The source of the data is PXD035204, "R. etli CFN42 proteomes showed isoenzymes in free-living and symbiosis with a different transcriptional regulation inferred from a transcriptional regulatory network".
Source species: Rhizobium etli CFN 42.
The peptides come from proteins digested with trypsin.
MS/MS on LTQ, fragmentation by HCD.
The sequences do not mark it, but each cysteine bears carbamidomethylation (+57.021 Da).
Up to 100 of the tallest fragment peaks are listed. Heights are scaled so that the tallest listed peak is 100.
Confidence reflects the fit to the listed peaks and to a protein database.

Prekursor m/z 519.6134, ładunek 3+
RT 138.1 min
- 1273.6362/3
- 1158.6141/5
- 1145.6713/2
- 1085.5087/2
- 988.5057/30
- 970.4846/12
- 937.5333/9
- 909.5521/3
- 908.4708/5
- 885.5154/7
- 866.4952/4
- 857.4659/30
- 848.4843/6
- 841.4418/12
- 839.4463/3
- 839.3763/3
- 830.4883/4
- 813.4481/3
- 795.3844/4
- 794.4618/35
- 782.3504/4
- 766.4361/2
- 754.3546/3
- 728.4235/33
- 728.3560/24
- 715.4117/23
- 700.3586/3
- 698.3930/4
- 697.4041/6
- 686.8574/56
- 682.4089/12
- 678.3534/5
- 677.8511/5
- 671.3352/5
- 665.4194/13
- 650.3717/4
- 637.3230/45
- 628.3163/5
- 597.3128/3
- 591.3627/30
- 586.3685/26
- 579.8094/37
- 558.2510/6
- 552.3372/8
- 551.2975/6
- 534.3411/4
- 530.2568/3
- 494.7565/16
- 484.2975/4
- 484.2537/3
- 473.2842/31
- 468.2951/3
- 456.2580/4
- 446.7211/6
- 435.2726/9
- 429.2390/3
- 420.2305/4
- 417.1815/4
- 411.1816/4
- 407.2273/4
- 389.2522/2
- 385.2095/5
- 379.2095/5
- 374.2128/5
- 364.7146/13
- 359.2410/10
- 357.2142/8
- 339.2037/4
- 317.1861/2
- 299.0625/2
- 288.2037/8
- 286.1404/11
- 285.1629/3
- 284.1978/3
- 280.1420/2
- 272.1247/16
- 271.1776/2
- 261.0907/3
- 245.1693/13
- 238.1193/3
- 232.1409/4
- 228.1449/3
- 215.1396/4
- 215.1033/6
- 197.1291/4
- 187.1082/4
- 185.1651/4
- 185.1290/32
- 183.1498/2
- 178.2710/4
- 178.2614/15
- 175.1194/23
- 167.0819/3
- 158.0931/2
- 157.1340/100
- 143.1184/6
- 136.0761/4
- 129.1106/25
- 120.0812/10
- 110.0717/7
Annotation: 175.1194 = y1, 288.2037 = y2, 435.2726 = y3, 534.3411 = y4, 591.3627 = y5, 728.4235 = y6, 364.7146 = y6^2, 857.4659 = y7, 429.2390 = y7^2, 988.5057 = y8, 494.7565 = y8^2, 551.2975 = y9^2, 1158.6141 = y10, 579.8094 = y10^2, 1273.6362 = y11, 637.3230 = y11^2, 686.8574 = y12^2, 185.1290 = b2, 284.1978 = b3, 158.0931 = y1-NH3, 271.1776 = y2-NH3, 839.4463 = y7-H2O, 420.2305 = y7-H2O^2, 628.3163 = y11-H2O^2, 677.8511 = y12-H2O^2, 157.1340 = a2, 187.1082 = int VD-CO, 215.1033 = int VD, 261.0907 = int ME, 272.1247 = int VDG, 286.1404 = int DGL, 385.2095 = int IVDG, 417.1815 = int DGLM, 110.0717 = imm(H), 120.0812 = imm(F), 678.3534 = y12-H2O^2 M+1
Leading candidate: AIVDGLMEHGVFIR
Conf.: 0.99
Alternative assignments: -
PTMs: none | Chemical formula: C70H113N19O19S | Monoisotopic mass: 1555.8181 Da | Mass error: +0.2 ppm | Matched intensity: 56% | Bond coverage: 12 of 13 | Measured neutral mass: 1555.818 Da | Residues whose order the peaks leave open: A1-I2
Likely co-fragmented peptide: MAAHFLGIELNAIR, 3+, precursor 519.29. Ions: 359.2410 = y3, 411.1816 = b4, 473.2842 = y4, 558.2510 = b5, 586.3685 = y5, 671.3352 = b6, 715.4117 = y6, 728.3560 = b7, 841.4418 = b8, 885.5154 = y8, 970.4846 = b9, 1145.6713 = y10